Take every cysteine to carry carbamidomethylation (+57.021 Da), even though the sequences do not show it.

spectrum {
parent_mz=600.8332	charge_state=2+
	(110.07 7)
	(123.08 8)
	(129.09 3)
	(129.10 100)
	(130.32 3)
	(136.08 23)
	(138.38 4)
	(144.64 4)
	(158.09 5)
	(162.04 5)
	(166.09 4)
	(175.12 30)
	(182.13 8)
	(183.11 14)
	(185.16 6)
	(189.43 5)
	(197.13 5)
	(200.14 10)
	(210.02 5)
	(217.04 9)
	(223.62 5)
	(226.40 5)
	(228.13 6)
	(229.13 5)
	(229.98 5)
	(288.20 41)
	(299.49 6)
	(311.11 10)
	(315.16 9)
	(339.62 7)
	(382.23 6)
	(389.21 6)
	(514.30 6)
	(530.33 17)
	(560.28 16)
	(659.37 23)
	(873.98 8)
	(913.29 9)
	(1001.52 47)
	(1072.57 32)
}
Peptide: KADQVELEIR [confident, 99%]
Mods: none
Elemental formula: C51H89N15O18
Theoretical neutral mass: 1199.6510 Da
Mass error: +0.7 ppm
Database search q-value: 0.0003
Protein match: Small ribosomal subunit protein uS3 (rpsC, Q31L13)
Residues: 60-69
Neutral mass: 1199.652 Da
Labelled peaks: y1+ 175.12 | y2+ 288.20 | y4+ 530.33 | y5+ 659.37 | y8+ 1001.52 | y9+ 1072.57 | b2+ 200.14 | b3+ 315.16 | y1-NH3+ 158.09 | b2-H2O+ 182.13 | b2-NH3+ 183.11 | internal-QV 228.13

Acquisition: Organism: Synechococcus elongatus PCC 7942 = FACHB-805. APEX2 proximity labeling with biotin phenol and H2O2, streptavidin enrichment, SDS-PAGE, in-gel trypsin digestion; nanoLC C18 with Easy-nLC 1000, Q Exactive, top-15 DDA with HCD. Experimental condition: strain: PCC 7942; material: cells; genotype: sucrose export strain (CscB-SPS); extract: streptavidin-enriched biotinylated proteins; comparison: RpaA-APEX2 bait versus parent strain without fusion. Digestion protease: trypsin. The instrument in this experiment was Q Exactive. Note that fragments of known charge are reported as if singly charged.